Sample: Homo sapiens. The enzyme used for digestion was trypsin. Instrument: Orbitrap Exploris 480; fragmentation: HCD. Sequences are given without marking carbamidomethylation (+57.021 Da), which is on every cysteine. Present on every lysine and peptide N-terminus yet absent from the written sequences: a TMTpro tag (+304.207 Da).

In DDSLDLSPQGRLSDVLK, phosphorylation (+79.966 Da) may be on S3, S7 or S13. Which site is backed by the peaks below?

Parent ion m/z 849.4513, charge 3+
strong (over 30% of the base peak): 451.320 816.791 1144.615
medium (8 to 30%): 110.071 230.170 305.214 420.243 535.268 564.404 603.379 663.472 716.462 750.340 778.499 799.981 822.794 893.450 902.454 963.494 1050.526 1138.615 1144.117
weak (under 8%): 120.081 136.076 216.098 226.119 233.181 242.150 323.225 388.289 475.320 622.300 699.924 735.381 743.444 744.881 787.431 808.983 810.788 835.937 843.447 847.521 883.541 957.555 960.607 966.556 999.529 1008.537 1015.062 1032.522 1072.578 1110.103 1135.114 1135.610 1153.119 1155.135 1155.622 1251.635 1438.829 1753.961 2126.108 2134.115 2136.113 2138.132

The modification sits at S13, so the peptide is DDSLDLSPQGRLS(ph)DVLK. For b11^2+ at 744.881 and b7 at 1050.526, S13 gives a match and placement on S7 gives none. The modification must be on S13, not on S3, to fit b11^2+ at 744.881, b6 at 963.494 and b7 at 1050.526.

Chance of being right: 0.99
Fragment annotation: 451.320 is y1, 564.404 is y2, 663.472 is y3, 778.499 is y4, 420.243 is b1, 535.268 is b2, 622.300 is b3, 735.381 is b4, 963.494 is b6, 1050.526 is b7, 744.881 is b11^2+, 847.521 is y5-H3PO4, 960.607 is y6-H3PO4, 699.924 is y10-H3PO4^2+, 743.444 is y11-H3PO4^2+, 799.981 is y12-H3PO4^2+, 957.555 is y15-H3PO4^2+, 1015.062 is y16-H3PO4^2+, 1032.522 is b7-H2O, 835.937 is b13-H3PO4^2+, 893.450 is b14-H3PO4^2+, 999.529 is b16-H3PO4^2+, 816.791 is p-H3PO4^3+, 843.447 is p-H2O^3+, 226.119 is internal-PQ, 305.214 is cleaved tag